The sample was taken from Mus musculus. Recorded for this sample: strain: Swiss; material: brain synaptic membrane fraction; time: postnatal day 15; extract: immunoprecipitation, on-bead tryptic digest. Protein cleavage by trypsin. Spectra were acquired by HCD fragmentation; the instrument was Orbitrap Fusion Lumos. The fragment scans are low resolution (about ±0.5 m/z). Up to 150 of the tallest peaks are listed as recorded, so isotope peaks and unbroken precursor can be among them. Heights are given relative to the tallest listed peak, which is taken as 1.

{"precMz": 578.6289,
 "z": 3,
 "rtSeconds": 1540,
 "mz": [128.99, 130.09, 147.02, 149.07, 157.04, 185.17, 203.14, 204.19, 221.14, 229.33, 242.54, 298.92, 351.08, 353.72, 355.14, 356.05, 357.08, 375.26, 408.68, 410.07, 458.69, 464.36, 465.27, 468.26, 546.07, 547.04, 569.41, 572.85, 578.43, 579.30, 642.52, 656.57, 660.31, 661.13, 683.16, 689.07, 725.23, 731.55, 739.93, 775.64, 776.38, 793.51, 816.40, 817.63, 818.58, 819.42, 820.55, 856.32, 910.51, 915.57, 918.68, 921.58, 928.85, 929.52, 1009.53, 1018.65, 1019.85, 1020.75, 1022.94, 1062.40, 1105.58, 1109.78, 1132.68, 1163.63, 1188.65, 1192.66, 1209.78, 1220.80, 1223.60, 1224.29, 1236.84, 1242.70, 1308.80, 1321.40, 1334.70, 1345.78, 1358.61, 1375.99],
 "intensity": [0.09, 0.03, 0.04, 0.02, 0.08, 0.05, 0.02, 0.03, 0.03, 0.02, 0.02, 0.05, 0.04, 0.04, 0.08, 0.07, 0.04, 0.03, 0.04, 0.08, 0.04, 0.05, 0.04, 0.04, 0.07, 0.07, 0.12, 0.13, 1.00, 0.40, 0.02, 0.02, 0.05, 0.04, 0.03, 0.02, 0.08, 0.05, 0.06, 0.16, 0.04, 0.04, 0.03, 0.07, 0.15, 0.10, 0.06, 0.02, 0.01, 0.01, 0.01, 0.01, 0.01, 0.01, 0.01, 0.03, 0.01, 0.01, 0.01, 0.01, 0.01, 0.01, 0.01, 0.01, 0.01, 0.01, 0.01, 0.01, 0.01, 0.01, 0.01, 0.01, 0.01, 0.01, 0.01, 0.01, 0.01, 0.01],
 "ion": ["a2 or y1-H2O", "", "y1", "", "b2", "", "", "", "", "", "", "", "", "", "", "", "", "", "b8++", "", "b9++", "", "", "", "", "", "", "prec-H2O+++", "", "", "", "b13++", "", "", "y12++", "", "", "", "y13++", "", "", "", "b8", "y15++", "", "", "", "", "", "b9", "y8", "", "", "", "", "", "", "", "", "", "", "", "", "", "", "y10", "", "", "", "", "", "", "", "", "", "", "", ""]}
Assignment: VGVNGDHHVPGNQYLK
Certainty: 99%
Mods: none | Chemical formula: C76H116N24O23 | Mass error: +0.2 ppm | Protein: Phospholipid phosphatase-related protein type 4 (Plppr4, Q7TME0) | Residues: 490-505 | Neutral mass: 1732.865 Da | Stretches of unproven order: G5-D6, P10-Q13, Y14-L15